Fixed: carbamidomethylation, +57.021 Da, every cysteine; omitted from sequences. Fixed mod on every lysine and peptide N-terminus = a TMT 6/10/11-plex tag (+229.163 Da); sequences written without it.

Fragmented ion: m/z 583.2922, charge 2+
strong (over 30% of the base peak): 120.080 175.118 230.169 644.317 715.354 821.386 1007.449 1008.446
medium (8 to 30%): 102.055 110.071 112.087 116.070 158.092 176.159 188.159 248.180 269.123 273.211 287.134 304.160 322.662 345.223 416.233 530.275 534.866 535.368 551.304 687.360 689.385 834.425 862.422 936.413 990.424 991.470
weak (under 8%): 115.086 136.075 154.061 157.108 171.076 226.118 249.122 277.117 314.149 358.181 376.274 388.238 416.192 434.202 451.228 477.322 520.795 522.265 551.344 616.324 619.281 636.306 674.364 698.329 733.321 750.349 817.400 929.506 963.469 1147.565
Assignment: DANNAFER
Assignment confidence: 99%
Formula: C46[13C]4H77N14[15N]O17
Bond coverage: 7 of 7
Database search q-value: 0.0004
Species: Nematostella vectensis
Fragment ions: imm(E) 102.055, imm(R-NH3) 112.087, imm(F) 120.080, y1-H2O 157.108, y1-NH3 158.092, y1 175.118, intact tag 230.169, int FE-CO 249.122, int FE 277.117, y2-NH3 287.134, y2 304.160, a2 388.238, b2 416.233, y3-NH3 434.202, y3 451.228, y4 522.265, b3 530.275, a4 616.324, y5-NH3 619.281, y5 636.306, b4 644.317, a5 687.360, b5-NH3 698.329, b5 715.354, y6-NH3 733.321, y6 750.349, y7 821.386, a6 834.425, b6 862.422, a7 963.469, b7 991.470

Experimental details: The sample material stems from Nematostella vectensis. The sample: material: decellularized mesoglea (extracellular matrix). The sample was digested using trypsin. The mass spectrometer used for acquisition was Q Exactive.